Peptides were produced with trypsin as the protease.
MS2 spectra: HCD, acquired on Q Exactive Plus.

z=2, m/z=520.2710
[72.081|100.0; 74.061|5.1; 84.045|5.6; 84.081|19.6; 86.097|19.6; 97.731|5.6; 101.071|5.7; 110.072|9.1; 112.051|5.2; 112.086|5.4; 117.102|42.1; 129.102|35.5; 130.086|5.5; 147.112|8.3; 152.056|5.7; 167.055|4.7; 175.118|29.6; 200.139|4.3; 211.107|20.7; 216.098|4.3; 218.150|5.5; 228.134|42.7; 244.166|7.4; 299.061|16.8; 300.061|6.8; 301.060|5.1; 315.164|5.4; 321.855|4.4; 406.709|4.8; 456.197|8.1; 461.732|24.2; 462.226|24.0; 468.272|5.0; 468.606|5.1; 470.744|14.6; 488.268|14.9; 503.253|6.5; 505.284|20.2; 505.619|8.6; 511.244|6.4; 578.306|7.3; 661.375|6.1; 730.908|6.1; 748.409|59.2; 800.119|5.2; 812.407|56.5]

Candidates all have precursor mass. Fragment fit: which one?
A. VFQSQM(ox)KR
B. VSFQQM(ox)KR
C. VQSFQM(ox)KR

C. b and y ion matches: 4 for A, 4 for B and 8 for C.

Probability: 98%
Assignments: 72.08 is immonium V, 84.05 is immonium Q-NH3, 84.08 is immonium K-NH3, 101.07 is immonium Q, 112.09 is immonium R-NH3, 175.12 is y1+, 200.14 is a2+, 211.11 is b2-NH3+, 216.10 is int(QS), 228.13 is b2+, 315.16 is b3+, 406.71 is y6++, 461.73 is y7-H2O++, 462.23 is b4+, 470.74 is y7++, 488.27 is p-CH4SO++, 578.31 is y4+, 661.38 is y5-CH4SO+, 748.41 is y6-CH4SO+, 812.41 is y6+